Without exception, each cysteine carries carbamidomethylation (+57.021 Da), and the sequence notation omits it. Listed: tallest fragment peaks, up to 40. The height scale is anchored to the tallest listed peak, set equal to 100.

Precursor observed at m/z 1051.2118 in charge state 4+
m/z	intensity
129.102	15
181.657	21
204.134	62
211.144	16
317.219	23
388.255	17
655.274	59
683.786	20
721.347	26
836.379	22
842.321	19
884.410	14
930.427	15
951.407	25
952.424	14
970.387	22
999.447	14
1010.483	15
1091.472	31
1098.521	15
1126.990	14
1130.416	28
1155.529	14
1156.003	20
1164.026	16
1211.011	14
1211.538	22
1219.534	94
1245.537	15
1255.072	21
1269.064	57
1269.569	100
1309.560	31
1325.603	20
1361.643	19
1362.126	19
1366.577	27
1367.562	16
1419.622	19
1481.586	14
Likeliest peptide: SNHGTCANQCPIVDAGDRVEAGQVIADGPCTDDGEM[Oxidation]ALGK, probable
Formula: C167H269N53O66S4
Calculated monoisotopic mass: 4200.8205 Da
Error: -0.6 ppm
Bond coverage: 18 of 39
Source protein: DNA-directed RNA polymerase subunit beta (rpoB, P9WGY9)
Protein positions: 678-717
Species: Mycobacterium tuberculosis
Precursor neutral mass: 4200.818 Da
Residues whose order the peaks leave open: S1-G4, T5-N8, P11-E20, G22-Q23, P29-T31, G34-M36, G39-K40
Identified fragments: 129.102 [y1-H2O]; 204.134 [y2]; 211.144 [internal PI]; 317.219 [y3]; 388.255 [y4]; 655.274 [y12++]; 683.786 [y13++]; 721.347 [y7]; 836.379 [y8]; 842.321 [b8]; 951.407 [y9]; 970.387 [b9]; 1091.472 [b20++]; 1126.990 [b21++]; 1130.416 [b10]; 1211.011 [b23-NH3++]; 1219.534 [b23++]; 1245.537 [y12-CH4SO]; 1269.064 [b24++]; 1269.569 [y36+++]; 1325.603 [b25++]; 1366.577 [y13]; 1481.586 [y14]

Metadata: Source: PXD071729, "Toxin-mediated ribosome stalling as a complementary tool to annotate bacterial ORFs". Sample species: Mycobacterium tuberculosis H37Rv. The protein sample was treated with trypsin for digestion. Run on Orbitrap Eclipse.